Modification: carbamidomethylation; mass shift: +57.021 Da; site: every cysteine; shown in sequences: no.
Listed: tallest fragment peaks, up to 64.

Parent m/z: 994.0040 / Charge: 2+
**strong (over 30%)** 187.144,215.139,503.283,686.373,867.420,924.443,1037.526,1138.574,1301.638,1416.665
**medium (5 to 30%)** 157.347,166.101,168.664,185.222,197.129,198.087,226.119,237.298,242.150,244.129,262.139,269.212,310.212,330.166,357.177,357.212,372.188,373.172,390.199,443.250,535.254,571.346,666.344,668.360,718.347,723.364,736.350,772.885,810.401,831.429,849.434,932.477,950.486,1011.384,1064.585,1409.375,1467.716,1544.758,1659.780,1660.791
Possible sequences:
1) ITIDKDYTIGGSGYLQDK, probability 99%
Modifications: none; Taxon: Flavobacterium johnsoniae; Precursor neutral mass: 1985.993 Da; Order not fixed by the main ion series: I1-T2, D17-K18
Ion assignments:
262.139  y2
390.199  y3
503.283  y4
666.344  y5
723.364  y6
810.401  y7
867.420  y8
924.443  y9
1037.526  y10
1138.574  y11
1301.638  y12
1416.665  y13
1544.758  y14
772.885  y14²⁺
1659.780  y15
215.139  b2
443.250  b4
571.346  b5
686.373  b6
849.434  b7
950.486  b8
244.129  y2-H2O
372.188  y3-H2O
373.172  y3-NH3
197.129  b2-H2O
310.212  b3-H2O
668.360  b6-H2O
831.429  b7-H2O
932.477  b8-H2O
187.144  a2
242.150  LQ internal
330.166  TID internal
357.177  LQD internal
357.212  IDK internal

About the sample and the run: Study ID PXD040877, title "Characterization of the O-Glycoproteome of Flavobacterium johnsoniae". Organism(s): Flavobacterium johnsoniae UW101. Recorded for this sample: strain: UW101; extract: SDS-PAGE gel bands, trypsin digest. The proteins underwent trypsin digestion. Recorded on Orbitrap Fusion Lumos.